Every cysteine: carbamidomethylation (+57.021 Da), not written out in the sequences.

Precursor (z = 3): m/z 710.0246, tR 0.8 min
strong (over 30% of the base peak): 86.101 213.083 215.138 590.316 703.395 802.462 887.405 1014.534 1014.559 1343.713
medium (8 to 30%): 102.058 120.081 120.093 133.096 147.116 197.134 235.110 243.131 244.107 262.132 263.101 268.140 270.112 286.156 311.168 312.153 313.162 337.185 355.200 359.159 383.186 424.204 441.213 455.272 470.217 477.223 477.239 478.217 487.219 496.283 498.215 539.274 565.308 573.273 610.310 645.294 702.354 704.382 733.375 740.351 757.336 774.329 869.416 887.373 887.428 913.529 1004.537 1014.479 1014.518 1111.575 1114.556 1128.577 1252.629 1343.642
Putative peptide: ELFDPN[Deamidated]GILNPDVIITNDK, uncertain or ELFDPN[Deamidated]GLLNPDVIITNDK, uncertain
Neutral mass: 2127.052 Da
Matched peaks, assuming the first: {"120.081": "imm F", "147.116": "y1", "215.138": "a2", "243.131": "b2", "312.153": "internal PDV", "359.159": "y3-NH3", "477.223": "y4", "487.219": "b4-H2O", "590.316": "y5", "703.395": "y6", "774.329": "b7", "802.462": "y7", "869.416": "b8-H2O", "887.405": "b8", "1014.559": "y9", "1111.575": "y10-NH3", "1114.556": "b10", "1128.577": "y10"}

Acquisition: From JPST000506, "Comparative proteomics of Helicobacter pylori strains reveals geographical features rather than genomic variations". Sample details: organism: Helicobacter pylori. The peptides come from proteins digested with trypsin.